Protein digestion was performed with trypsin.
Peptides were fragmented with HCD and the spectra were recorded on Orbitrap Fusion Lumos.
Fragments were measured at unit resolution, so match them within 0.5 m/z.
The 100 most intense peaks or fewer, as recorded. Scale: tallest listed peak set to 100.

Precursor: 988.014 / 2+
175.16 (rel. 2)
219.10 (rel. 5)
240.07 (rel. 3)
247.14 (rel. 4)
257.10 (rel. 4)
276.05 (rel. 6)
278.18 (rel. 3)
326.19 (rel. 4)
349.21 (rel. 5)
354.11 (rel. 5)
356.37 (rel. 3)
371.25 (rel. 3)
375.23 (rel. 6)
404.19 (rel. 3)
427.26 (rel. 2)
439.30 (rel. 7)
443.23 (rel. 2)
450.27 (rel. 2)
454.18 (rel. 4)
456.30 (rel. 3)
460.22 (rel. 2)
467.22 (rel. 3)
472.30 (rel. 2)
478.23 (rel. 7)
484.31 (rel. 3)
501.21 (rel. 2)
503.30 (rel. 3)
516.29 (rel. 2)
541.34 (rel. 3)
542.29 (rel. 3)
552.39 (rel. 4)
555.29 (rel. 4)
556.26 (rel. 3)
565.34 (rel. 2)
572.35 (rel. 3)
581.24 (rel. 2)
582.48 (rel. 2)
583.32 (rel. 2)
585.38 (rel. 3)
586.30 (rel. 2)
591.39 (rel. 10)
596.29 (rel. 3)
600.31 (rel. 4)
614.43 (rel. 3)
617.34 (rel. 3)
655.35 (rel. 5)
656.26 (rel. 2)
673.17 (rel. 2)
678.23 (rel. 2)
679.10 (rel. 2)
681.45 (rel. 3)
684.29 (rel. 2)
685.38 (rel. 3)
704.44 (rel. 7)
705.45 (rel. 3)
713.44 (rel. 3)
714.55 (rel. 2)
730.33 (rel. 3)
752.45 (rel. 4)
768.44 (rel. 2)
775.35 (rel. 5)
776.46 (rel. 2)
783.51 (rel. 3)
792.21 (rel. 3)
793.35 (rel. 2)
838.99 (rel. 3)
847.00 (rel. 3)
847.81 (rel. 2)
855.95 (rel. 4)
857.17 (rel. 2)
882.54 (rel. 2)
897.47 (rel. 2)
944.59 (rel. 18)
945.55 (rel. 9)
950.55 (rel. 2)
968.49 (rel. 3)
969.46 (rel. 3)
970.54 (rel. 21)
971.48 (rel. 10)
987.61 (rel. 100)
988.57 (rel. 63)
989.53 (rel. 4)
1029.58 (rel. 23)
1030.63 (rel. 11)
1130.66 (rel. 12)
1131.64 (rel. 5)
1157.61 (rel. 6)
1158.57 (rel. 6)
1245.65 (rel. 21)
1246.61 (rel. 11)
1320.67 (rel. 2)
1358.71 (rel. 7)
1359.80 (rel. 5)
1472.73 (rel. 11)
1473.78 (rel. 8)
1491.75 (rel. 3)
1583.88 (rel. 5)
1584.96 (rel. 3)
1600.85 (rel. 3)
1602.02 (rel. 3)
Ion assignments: 278.18 is y_2, 349.21 is y_3, 478.23 is y_4, 591.39 is y_5, 704.44 is y_6, 1029.58 is y_9, 1130.66 is y_10, 1245.65 is y_11, 1358.71 is y_12, 1472.73 is y_13, 1600.85 is y_14, 247.14 is b_2, 375.23 is b_3, 503.30 is b_4, 617.34 is b_5, 730.33 is b_6, 460.22 is y_4-H2O, 600.31 is b_5-NH3, 713.44 is b_6-NH3, 219.10 is a_2, 705.45 is y_6 13C, 1030.63 is y_9 13C, 1131.64 is y_10 13C, 1246.61 is y_11 13C, 1359.80 is y_12 13C, 1473.78 is y_13 13C, 1602.02 is y_14 13C
Putative peptide: VFQQNLDTPEVIIEAMK
Estimated probability: 99%
Not ruled out: none
Modified residues: none
Calculated mass: 1974.0132 Da
Intensity explained: 30%
Bonds covered: 12 of 16
Observed mass: 1974.013 Da